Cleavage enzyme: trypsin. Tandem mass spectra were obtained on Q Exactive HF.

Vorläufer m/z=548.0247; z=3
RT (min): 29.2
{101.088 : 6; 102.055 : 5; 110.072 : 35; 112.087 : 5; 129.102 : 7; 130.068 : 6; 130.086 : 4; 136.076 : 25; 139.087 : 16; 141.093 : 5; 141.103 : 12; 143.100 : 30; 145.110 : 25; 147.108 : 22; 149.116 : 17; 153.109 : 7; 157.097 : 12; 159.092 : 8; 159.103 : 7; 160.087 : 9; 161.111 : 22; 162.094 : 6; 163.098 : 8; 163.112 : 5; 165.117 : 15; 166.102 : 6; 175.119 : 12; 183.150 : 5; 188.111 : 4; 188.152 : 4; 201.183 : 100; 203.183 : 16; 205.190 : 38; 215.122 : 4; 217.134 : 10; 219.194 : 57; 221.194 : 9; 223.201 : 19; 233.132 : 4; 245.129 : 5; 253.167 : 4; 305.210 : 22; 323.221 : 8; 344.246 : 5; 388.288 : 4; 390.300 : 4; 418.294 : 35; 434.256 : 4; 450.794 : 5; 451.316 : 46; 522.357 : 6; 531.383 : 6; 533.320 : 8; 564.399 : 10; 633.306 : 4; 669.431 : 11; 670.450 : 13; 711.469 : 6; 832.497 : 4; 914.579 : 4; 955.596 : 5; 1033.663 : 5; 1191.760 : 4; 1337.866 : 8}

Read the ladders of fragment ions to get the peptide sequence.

Precursor neutral mass is 1641.052 Da (m/z 548.0247, charge state 3+).

y series | from C-terminus | start H2O + H+ (19.018):
y1 451.316: +432.298 = K(+304.21)
y2 564.399: +113.083 = L/I
y3 711.469: +147.070 = F
y5 955.596: +244.127 = a gap that could be F + P, or L/I + M
How far from the last y ion to MH+? 686.46 = a gap (residues unknown)

b series, N-terminal end first, starting from the mass of a proton (1.007):
b1 418.294: +417.287 = L/I with the terminal +304.21
b2 531.383: +113.089 = L/I
b 1191.760: +660.377 = a gap (residues unknown)
Delta (MH+ - H2O - last b): 432.29 = K(+304.21)

Given the precursor mass, the b ion at 531.383 and the y ion at 955.596 break bonds that are 156.09 apart: R

The steps fix [iTRAQ8plex]-LLR[244.127 Da]FLK[iTRAQ8plex], where a mass stands for residues that they leave open. Read L as L or I.

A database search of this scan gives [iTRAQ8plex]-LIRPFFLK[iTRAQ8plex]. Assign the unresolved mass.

244.127 Da is PF, whose residues add up to 244.121.
Whole peptide: calculated 1641.059 Da, measured 1641.052.

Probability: 99%
Fragment ions:
451.316: y1
564.399: y2
711.469: y3
955.596: y5
418.294: b1
531.383: b2
344.246: b3²⁺
1191.760: b7
670.450: b3-NH3
914.579: b5-NH3
390.300: a1
112.087: imm R-NH3
305.210: cleaved tag